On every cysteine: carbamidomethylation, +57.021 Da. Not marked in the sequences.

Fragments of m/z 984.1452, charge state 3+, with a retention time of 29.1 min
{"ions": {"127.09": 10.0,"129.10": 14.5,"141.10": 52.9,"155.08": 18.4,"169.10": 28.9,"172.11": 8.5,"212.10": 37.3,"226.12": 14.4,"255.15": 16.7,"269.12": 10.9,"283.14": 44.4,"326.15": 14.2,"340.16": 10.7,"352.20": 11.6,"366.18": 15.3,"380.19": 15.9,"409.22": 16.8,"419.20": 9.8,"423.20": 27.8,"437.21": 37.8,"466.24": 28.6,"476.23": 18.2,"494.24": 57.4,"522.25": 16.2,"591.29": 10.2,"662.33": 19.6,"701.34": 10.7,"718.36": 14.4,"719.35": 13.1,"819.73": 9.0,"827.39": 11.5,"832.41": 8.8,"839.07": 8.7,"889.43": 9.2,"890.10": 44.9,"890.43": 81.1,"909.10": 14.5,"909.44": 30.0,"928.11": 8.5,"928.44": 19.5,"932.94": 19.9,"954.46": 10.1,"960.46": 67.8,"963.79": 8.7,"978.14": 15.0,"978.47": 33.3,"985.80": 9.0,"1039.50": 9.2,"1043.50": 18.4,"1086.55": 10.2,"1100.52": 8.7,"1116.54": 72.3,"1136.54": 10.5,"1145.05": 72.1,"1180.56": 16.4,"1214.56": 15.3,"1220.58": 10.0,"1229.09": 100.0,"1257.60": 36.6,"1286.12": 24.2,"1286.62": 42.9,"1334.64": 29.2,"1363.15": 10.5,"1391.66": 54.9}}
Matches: {"APGGPGGPAGPGGRPGGPGPSTGGGPGGGGPGGFGRQ": 0.98}
Modified residues: none
Elemental formula: C124H188N44O41
Calculated mass: 2949.3979 Da
Bonds covered: 19 of 36
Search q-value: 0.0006
Measured neutral mass: 2949.414 Da
Order taken from the database: P11-G12, G13-R14, P15-G17, P18-T22, P26-G27, P31-Q37
Peaks accounted for: 127.09 int PG-CO | 141.10 a2 | 155.08 int PG | 169.10 b2 | 212.10 int PGG | 226.12 b3 | 255.15 a4 | 269.12 int GGPG | 283.14 b4 | 326.15 int PGGGG | 352.20 a5 | 366.18 int PGGPG | 380.19 b5 | 409.22 a6 | 419.20 b6-H2O | 423.20 int PGGPGG | 437.21 b6 | 466.24 a7 | 476.23 b7-H2O | 494.24 b7 | 522.25 y12^2 | 591.29 b8 | 662.33 b9 | 701.34 b10-H2O | 718.36 y7 | 719.35 b10 | 827.39 y20^2 | 832.41 y9 | 889.43 y10 | 909.10 y34^3 | 909.44 y34^3 13C | 928.11 y35^3 | 928.44 y35^3 13C | 932.94 y23^2 | 954.46 b25^2 | 960.46 y36^3 | 978.14 precursor-H2O^3 | 978.47 precursor-NH3^3 | 1039.50 y25^2 | 1043.50 y12 | 1086.55 b14 | 1100.52 y13 | 1116.54 y27^2 | 1136.54 y28-NH3^2 | 1145.05 y28^2 | 1180.56 y29^2 | 1214.56 y15 | 1220.58 y30-NH3^2 | 1229.09 y30^2 | 1257.60 y31^2 | 1286.12 y32^2 | 1286.62 y32^2 13C | 1334.64 y33^2 | 1363.15 y34^2 | 1391.66 y35^2

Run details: The sample was sourced from Macrostomum lignano. Experimental condition: strain: DV1. The proteins had been digested by trypsin. Mass spectrometer: Q Exactive. Fragmentation method: HCD.